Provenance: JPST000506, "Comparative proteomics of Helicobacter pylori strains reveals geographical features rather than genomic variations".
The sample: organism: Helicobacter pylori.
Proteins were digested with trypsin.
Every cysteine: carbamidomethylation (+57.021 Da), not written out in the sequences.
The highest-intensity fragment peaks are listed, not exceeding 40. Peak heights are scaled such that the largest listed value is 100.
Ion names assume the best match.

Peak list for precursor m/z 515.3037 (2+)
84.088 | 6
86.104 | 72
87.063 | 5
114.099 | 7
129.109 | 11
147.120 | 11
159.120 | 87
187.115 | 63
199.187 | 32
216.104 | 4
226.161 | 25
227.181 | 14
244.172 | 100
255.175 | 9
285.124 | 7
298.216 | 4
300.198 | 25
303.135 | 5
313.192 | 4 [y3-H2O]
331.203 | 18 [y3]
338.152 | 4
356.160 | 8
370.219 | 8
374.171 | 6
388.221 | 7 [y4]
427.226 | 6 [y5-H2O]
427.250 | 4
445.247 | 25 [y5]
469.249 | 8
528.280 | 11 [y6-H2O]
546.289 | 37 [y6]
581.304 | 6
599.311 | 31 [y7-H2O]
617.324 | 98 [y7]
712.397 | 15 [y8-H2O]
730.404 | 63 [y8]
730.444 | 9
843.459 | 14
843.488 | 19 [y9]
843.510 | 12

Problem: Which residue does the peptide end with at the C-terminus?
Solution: K, that is, lysine.

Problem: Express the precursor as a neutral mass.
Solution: (m/z − 1.00728) × 2 = 1028.593 Da.

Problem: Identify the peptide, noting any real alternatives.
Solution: SVIIATGGSPK
Probability correct: 99%

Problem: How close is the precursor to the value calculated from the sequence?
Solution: Calculation gives m/z 515.3006, hence an error of +6.1 ppm.

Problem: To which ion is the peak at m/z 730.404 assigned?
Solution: The ion at m/z 730.404 is y8, corresponding to the last 8 residues (IATGGSPK), charge 1+.

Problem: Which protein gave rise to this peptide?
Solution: Thioredoxin reductase (trxB, P56431, Helicobacter pylori), residues 105 to 115.